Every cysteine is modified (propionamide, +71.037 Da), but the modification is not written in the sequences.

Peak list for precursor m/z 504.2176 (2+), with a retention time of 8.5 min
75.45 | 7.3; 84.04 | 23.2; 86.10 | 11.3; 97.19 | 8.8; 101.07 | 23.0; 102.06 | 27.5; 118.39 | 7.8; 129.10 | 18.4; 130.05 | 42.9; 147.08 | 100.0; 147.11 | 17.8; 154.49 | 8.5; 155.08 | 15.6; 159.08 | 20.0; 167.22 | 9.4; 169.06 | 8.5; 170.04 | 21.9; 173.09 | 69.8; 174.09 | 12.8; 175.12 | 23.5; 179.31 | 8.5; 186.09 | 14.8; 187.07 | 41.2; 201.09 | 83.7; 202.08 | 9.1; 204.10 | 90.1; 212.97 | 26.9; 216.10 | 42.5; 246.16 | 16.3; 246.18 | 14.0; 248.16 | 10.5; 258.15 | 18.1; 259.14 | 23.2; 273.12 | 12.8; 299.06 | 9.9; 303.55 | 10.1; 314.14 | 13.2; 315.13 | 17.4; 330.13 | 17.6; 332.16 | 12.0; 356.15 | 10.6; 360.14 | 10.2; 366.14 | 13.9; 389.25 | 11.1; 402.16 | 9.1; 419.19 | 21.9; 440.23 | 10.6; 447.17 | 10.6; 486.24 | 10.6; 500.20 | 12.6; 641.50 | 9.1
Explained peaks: {"84.04": "Imm-E-H2O", "101.07": "Imm-Q", "102.06": "Imm-E", "130.05": "y(1)-NH3", "147.08": "y(1)", "159.08": "internal SA", "173.09": "a(2)", "186.09": "y(2)-H2O", "187.07": "y(2)-NH3", "201.09": "b(2)", "204.10": "y(2)", "216.10": "internal SQ", "314.14": "y(3)-H2O", "315.13": "y(3)-NH3", "330.13": "b(3)", "332.16": "y(3)", "360.14": "internal EET", "402.16": "y(4)-NH3", "419.19": "y(4)", "447.17": "internal EETS", "500.20": "b(5)-H2O"}
Match: AEETSASQGQ
ID confidence: secure
Mods: none | Calculated monoisotopic mass: 1006.4203 Da | Error: +0.3 ppm | Intensity explained: 64% | From protein: Methionine-R-sulfoxide reductase B1 (MSRB1, Q3MHL9) | Location: 107-116 | Residues whose order the peaks leave open: A1-E2, T4-A6

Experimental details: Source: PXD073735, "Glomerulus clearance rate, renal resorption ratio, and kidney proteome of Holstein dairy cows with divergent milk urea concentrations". Biological source: Bos taurus. Experimental condition: strain: German Holstein; material: kidney cortex and medulla; medium: total mixed ration, 15% crude protein. Proteins were digested with trypsin. Acquisition instrument: Q Exactive HF.